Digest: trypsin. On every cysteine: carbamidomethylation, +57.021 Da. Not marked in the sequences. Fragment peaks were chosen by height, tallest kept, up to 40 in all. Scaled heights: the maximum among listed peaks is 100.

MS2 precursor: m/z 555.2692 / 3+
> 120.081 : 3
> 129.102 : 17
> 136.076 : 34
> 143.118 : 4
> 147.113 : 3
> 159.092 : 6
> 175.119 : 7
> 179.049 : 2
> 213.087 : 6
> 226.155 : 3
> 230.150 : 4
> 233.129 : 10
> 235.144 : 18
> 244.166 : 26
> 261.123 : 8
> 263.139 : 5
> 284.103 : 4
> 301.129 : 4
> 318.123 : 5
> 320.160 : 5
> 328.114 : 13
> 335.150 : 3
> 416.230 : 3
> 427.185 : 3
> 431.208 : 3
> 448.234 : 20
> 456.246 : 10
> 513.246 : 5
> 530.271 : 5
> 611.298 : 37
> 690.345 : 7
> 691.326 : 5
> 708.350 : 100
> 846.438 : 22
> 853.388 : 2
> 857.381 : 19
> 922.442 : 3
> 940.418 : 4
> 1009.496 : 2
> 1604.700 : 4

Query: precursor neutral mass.
A neutral mass of 1662.786 Da follows from (m/z − 1.00728) × 3.

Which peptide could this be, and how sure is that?
1. TKWNPDDVPYLCR, 0.98

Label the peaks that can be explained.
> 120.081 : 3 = ?
> 129.102 : 17 = ?
> 136.076 : 34 = Y immonium
> 143.118 : 4 = ?
> 147.113 : 3 = ?
> 159.092 : 6 = W immonium
> 175.119 : 7 = y1+
> 179.049 : 2 = ?
> 213.087 : 6 = int PD
> 226.155 : 3 = ?
> 230.150 : 4 = b2+
> 233.129 : 10 = int PY-CO
> 235.144 : 18 = ?
> 244.166 : 26 = ?
> 261.123 : 8 = int PY
> 263.139 : 5 = ?
> 284.103 : 4 = ?
> 301.129 : 4 = int WN
> 318.123 : 5 = y2-NH3+
> 320.160 : 5 = ?
> 328.114 : 13 = int PDD
> 335.150 : 3 = y2+
> 416.230 : 3 = b3+
> 427.185 : 3 = int PDDV
> 431.208 : 3 = y3-NH3+
> 448.234 : 20 = y3+
> 456.246 : 10 = ?
> 513.246 : 5 = b4-NH3+
> 530.271 : 5 = b4+
> 611.298 : 37 = y4+
> 690.345 : 7 = ?
> 691.326 : 5 = y5-NH3+
> 708.350 : 100 = y5+
> 846.438 : 22 = ?
> 853.388 : 2 = ?
> 857.381 : 19 = b7+
> 922.442 : 3 = y7+
> 940.418 : 4 = ?
> 1009.496 : 2 = ?
> 1604.700 : 4 = ?
Probable second peptide in the scan: VYGVSFPDPK (2+), giving 147.113 -> y1+; 244.166 -> y2+; 263.139 -> b2+; 320.160 -> b3+; 456.246 -> y4+; 690.345 -> y6+; 846.438 -> y8+; 1009.496 -> y9+